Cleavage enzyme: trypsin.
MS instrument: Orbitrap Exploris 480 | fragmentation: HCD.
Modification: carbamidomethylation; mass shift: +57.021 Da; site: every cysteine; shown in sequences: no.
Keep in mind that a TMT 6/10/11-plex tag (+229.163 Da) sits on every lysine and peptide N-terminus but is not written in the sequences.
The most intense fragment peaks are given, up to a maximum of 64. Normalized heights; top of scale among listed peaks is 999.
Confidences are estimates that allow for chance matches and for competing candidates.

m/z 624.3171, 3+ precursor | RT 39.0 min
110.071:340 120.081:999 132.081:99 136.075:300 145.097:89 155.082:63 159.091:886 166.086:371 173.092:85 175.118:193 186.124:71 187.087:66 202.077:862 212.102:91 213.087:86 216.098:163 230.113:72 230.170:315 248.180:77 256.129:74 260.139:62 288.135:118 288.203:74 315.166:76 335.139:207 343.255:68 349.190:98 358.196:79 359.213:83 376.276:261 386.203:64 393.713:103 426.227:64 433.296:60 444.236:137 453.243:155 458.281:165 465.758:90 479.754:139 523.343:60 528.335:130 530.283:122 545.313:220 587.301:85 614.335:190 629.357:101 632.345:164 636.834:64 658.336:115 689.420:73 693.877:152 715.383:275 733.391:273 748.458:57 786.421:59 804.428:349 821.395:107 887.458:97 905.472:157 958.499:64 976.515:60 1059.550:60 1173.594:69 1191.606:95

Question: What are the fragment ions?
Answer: 166.086: y1; 359.213: b1; 458.281: b2; 545.313: b3; 632.345: b4; 733.391: b5; 804.428: b6; 905.472: b7; 976.515: b8; 1191.606: b10; 614.335: b4-H2O; 715.383: b5-H2O; 786.421: b6-H2O; 958.499: b8-H2O; 1059.550: b9-H2O; 1173.594: b10-H2O; 145.097: internal TA-CO; 155.082: internal TA-H2O; 173.092: internal TA; 212.102: internal QT-H2O; 216.098: internal TN; 230.113: internal QT; 260.139: internal TW-CO; 288.135: internal TW; 315.166: internal TNV; 386.203: internal ATNV; 120.081: imm F; 159.091: imm W; 230.170: cleaved tag

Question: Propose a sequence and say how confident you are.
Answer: {"EVSSTATATNVQTWF": "99%"}

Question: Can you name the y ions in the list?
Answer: y1.

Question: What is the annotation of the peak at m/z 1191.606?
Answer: m/z 1191.606 is b10: the first 10 residues (EVSSTATATN), charge 1+.

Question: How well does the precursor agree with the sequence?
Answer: That is an error of -0.9 ppm, since the calculated m/z is 624.3177.

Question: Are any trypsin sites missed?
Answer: No site was missed.